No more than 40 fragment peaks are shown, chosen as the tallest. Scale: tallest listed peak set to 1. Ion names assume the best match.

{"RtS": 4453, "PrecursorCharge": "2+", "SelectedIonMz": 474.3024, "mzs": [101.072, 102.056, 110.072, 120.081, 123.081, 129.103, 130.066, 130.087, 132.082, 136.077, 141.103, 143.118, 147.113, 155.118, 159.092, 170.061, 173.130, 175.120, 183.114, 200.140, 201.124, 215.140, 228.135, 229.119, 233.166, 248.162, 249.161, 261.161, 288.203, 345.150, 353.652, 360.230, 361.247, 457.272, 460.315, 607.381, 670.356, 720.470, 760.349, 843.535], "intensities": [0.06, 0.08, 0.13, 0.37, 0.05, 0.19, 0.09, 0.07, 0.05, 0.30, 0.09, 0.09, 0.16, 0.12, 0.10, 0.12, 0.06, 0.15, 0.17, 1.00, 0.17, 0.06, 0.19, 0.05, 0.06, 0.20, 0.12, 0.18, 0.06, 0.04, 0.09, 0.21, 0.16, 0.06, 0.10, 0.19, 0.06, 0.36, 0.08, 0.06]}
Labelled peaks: 147.113 = y1+, 248.162 = y2+, 361.247 = y3+, 460.315 = y4+, 607.381 = y5+, 720.470 = y6+, 228.135 = b2+, 129.103 = y1-H2O+, 130.087 = y1-NH3+, 200.140 = a2+, 215.140 = int(IT), 233.166 = int(LF-CO), 261.161 = int(LF), 360.230 = int(LFV), 120.081 = F immonium
Call: NILFVITK - firm, 99%
Intensity explained: 59%; Backbone bonds with an ion: 6 of 7; Neutral mass: 946.590 Da; Stretches of unproven order: N1-I2

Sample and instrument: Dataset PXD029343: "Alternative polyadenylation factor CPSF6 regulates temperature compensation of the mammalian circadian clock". This one is from Homo sapiens. For digestion, trypsin was used. Spectra from Q Exactive HF, fragmentation method HCD.